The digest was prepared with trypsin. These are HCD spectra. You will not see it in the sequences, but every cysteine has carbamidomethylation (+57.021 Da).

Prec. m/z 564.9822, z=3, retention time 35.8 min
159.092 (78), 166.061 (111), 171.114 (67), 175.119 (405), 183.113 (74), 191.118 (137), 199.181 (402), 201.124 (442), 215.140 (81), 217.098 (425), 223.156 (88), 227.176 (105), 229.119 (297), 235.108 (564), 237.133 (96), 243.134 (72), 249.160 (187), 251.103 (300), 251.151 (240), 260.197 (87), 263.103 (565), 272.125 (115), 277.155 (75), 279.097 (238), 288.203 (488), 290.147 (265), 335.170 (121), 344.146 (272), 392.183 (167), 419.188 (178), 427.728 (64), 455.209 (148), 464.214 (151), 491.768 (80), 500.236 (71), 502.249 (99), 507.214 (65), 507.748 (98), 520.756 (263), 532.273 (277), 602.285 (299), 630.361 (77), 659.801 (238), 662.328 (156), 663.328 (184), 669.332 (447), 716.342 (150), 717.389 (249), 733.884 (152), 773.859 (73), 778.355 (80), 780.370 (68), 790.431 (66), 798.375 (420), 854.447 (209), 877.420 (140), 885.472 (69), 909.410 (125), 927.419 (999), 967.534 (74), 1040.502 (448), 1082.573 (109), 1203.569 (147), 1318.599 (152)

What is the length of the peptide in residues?
Number of residues: 16.

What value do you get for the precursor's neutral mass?
1691.925 Da, found by subtracting 1.00728 from the m/z and multiplying the difference by 3.

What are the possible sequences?
1. ILGDVLDIHSGGIDLR 0.99

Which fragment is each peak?
288.20 (y(2)+), 175.12 (y(1)+), 199.18 (a(2)+), 717.39 (y(7)+), 854.45 (y(8)+), 733.88 (y(14)++), 1082.57 (y(10)+), 227.18 (b(2)+), 630.36 (y(6)+), 967.53 (y(9)+), 790.43 (y(15)++), 427.73 (y(8)++)